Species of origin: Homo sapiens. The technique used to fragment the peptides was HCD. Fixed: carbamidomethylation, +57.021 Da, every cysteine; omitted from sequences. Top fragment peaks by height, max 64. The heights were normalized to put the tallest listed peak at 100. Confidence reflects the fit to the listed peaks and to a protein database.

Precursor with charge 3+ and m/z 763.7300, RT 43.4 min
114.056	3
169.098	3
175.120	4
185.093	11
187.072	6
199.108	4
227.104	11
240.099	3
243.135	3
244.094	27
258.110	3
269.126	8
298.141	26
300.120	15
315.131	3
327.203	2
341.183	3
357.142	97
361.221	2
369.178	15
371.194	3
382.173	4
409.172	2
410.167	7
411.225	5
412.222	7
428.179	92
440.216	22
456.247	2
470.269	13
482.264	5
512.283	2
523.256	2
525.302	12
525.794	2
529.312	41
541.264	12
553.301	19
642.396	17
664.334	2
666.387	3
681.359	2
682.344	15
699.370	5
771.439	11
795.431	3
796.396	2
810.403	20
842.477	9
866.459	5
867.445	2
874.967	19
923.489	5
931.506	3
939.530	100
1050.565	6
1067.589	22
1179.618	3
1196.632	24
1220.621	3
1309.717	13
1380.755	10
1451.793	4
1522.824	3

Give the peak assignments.
175.120: y1 +R
361.221: y3 +SV
529.312: y5 +PA
642.396: y6 +L
771.439: y7 +E
842.477: y8 +A
939.530: y9 +P
470.269: y9^2+
1067.589: y10 +Q
1196.632: y11 +E
1309.717: y12 +L
1380.755: y13 +A
1451.793: y14 +A
1522.824: y15 +A
874.967: y17^2+ +PE
931.506: y18^2+ +L
114.056: b1 +(+42.01)-A
185.093: b2 +A
300.120: b3 +D
357.142: b4 +G
428.179: b5 +A
541.264: b6 +L
512.283: y5-NH3
1050.565: y10-NH3
866.459: y17-NH3^2+
410.167: b5-H2O
523.256: b6-H2O
169.098: int PA
187.072: int AD
199.108: int PE-CO
227.104: int PE
240.099: int EQ-H2O
243.135: int LE
244.094: int ADG
258.110: int EQ
298.141: int PEA
315.131: int ADGA
327.203: int AAAL
369.178: int PEAA
371.194: int LEQ
411.225: int ALPE
440.216: int PEAAA
553.301: int PEAAAL

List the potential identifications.
(+42.01)-AADGALPEAAALEQPAELPASVR, very high, 99%

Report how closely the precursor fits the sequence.
Compared with the calculated m/z (763.7289), the error amounts to +1.5 ppm.

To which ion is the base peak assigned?
It is y9 at m/z 939.530: the last 9 residues (PAELPASVR), charge 1+.

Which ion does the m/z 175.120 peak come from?
The ion y1 gives the peak at m/z 175.120; it corresponds to the last residue (R), charge 1+.

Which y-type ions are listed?
y1, y3, y5, y6, y7, y8, y9, y10, y11, y12, y13, y14, y15, y17 and y18.